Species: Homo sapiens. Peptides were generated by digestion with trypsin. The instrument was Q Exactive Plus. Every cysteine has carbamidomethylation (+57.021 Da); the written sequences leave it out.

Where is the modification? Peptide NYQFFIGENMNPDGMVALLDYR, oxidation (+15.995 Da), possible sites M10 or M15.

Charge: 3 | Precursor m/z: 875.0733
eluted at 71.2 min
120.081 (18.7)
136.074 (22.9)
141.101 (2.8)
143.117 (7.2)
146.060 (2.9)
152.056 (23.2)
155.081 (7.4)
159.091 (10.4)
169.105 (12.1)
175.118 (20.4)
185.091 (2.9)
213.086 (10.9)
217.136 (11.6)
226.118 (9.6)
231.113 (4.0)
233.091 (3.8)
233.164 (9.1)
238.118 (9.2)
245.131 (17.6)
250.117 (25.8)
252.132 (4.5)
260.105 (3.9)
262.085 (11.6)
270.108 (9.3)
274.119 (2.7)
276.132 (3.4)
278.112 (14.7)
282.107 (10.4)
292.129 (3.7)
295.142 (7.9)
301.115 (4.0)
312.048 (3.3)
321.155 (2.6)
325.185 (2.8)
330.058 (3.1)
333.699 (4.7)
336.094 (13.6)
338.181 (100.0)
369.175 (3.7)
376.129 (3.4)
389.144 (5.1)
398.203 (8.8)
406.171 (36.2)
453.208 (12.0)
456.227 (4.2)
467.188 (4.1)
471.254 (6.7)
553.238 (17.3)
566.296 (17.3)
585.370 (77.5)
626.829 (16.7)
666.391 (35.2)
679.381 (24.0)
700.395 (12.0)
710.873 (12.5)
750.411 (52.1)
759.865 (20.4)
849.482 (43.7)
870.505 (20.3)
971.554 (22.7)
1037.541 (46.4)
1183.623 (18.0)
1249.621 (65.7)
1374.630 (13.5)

With the modification at M10, the peptide reads NYQFFIGENM(+15.99)NPDGMVALLDYR. ion(s): y9+ at 1037.541 and y11+ at 1249.621 | fits: M10 | does not fit: M15.

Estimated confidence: 99%
Fragment assignments:
y1+ 175.12
y2+ 338.18
y3+ 453.21
y4+ 566.30
y5+ 679.38
y6+ 750.41
y7+ 849.48
y9+ 1037.54
y11+ 1249.62
b2+ 278.11
b3+ 406.17
b4+ 553.24
y2-NH3+ 321.16
b2-H2O+ 260.11
b3-NH3+ 389.14
a2+ 250.12
int PD-CO 185.09
int PD 213.09
int MV 231.11
int NM(+15.99) 262.09
int PDG 270.11
int QF 276.13
int YQ 292.13
int FF 295.14
int GEN 301.12
int NM(+15.99)N 376.13
imm F 120.08
imm Y 136.07